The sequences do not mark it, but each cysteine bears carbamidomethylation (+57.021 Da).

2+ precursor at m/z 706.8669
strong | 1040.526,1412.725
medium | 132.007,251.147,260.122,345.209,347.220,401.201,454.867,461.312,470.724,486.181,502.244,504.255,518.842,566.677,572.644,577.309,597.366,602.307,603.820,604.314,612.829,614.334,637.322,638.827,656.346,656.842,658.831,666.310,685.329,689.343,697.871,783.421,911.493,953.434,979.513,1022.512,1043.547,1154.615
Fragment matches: {"347.220": "y3 +SIK", "597.366": "y5 +HL", "783.421": "y7 +AD", "911.493": "y8 +Q", "1040.526": "y9 +E", "577.309": "y10^2 +L", "612.829": "y11^2 +A", "656.346": "y12^2 +S", "260.122": "b3 +TSA", "502.244": "b5 +LE", "953.434": "b9", "1022.512": "y9-18", "603.820": "y11-18^2", "604.314": "y11-17^2", "697.871": "precursor-18^2", "1412.725": "precursor", "251.147": "int(HL)", "401.201": "int(SALE)", "656.842": "y12^2 isotope"}
Peptide candidates:
1. TSALEQADHLSIK 0.99
PTMs: none
Elemental formula: C60H101N17O22
Error: -8.1 ppm
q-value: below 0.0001
Protein: Golgin A4 (GOLGA4, A0A3Q1N365)
Taxon: Bos taurus
Stretches of unproven order: A7-D8, S11-K13

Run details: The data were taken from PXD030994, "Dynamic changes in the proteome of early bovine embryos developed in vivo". Species of origin: Bos taurus. The study follows proteome changes across preimplantation development of bovine embryos produced in vivo in superovulated, inseminated donor cows. Pools of embryos at successive stages (8-12 cell, morula, compact morula, blastocyst in these runs) were compared by label-free spectral counting, with pairwise comparisons between consecutive stages. Protein digestion was performed with trypsin. Instrument for these spectra: timsTOF Pro.